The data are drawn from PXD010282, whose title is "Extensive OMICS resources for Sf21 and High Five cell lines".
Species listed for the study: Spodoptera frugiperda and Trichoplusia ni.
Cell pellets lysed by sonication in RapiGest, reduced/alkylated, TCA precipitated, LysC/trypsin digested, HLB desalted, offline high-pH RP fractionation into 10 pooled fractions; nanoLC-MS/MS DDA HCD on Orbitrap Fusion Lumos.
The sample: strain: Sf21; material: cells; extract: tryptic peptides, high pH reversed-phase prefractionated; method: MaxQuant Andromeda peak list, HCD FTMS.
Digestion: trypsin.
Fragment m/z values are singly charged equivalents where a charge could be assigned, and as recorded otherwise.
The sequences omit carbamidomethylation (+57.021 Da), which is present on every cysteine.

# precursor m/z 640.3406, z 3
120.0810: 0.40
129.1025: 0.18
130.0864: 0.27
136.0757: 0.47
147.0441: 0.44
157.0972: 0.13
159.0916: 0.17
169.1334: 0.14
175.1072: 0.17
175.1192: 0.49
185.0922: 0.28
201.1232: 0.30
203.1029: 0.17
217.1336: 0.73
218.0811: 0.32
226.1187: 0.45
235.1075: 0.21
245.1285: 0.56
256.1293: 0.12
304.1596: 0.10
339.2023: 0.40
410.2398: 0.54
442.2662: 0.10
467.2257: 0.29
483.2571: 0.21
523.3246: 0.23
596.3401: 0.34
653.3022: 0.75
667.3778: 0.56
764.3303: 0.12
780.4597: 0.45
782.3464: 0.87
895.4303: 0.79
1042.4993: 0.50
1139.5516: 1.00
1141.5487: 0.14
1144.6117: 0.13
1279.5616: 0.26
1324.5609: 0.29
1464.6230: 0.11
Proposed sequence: KEPQLAIPFIEWYER
Posterior probability: 0.99
PTMs: none
Chemical formula: C92H135N21O24
Theoretical neutral mass: 1917.9989 Da
Precursor error: +0.6 ppm
Backbone bonds with an ion: 11 of 14
Observed mass: 1918.000 Da
Stretches of unproven order: K1-Q4
Assigned peaks:
120.0810 immonium F
136.0757 immonium Y
159.0916 immonium W
175.1192 y1
217.1336 internal PF-CO
226.1187 internal PQ
245.1285 internal PF
304.1596 y2
339.2023 internal PQL
410.2398 internal PQLA
467.2257 y3
483.2571 b4
523.3246 internal PQLAI
596.3401 b5
653.3022 y4
667.3778 b6
764.3303 y5-H2O
780.4597 b7
782.3464 y5
895.4303 y6
1042.4993 y7
1139.5516 y8